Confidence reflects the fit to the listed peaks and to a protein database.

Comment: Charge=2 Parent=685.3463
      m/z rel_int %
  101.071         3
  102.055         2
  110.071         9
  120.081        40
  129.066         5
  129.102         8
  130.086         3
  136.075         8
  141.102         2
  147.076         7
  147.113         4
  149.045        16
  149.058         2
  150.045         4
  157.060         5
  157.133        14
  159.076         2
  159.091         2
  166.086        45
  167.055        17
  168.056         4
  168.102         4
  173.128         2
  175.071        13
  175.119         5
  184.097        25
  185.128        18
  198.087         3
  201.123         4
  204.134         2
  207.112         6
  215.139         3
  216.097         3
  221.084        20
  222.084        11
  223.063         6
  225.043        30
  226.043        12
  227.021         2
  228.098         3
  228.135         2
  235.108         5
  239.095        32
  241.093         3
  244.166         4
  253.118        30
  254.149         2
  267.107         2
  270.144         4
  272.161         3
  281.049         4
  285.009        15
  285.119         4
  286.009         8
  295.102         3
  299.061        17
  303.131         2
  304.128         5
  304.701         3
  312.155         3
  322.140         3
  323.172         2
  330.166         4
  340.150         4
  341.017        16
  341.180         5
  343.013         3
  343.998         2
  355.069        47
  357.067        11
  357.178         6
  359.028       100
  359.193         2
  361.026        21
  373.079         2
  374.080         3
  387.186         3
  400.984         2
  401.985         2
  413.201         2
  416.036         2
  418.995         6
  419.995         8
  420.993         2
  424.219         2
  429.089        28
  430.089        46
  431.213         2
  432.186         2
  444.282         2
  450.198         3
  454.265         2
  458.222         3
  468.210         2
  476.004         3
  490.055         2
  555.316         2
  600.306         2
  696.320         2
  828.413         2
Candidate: LASSLTTK[Succinyl]GASSF - 0.90
Chemical formula: C59H96N14O23
Calculated monoisotopic mass: 1368.6773 Da
Error: +0.6 ppm
Cleavages seen: 8 of 12
Protein match: Cytochrome b-c1 complex subunit 2, mitochondrial (Uqcrc2, Q9DB77)
Protein positions: 85-97
Species: Mus musculus
Precursor neutral mass: 1368.678 Da
Specificity: one end was not made by the enzyme
Order not fixed by the main ion series: L1-A2, L5-T7, G9-A10
Fragment annotation: y1 at 166.086, y2 at 253.118, y3 at 340.150, y5 at 468.210, y6 at 696.320, b2 at 185.128, b3 at 272.161, b4 at 359.193, y2-H2O at 235.108, y3-H2O at 322.140, y5-H2O at 450.198, b3-H2O at 254.149, b4-H2O at 341.180, b5-H2O at 454.265, b6-H2O at 555.316, a2 at 157.133, a3 at 244.166, int. GAS-H2O at 198.087, int. GAS at 216.097, int. GASS at 303.131, int. K[Succinyl]GA at 357.178, int. TK[Succinyl]G at 387.186, int. TTK[Succinyl]-H2O at 413.201, int. TTK[Succinyl] at 431.213, int. TK[Succinyl]GA at 458.222, immonium F at 120.081

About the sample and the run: The biological material was derived from Mus musculus. Conditions of this sample: strain: C57BL/6; material: brain tissue; treatment: sham (saline injection); time: 3 days after surgery; extract: succinyllysine-enriched peptides. The proteins were cleaved with trypsin. Fragment spectra were generated by HCD and measured on Q Exactive HF.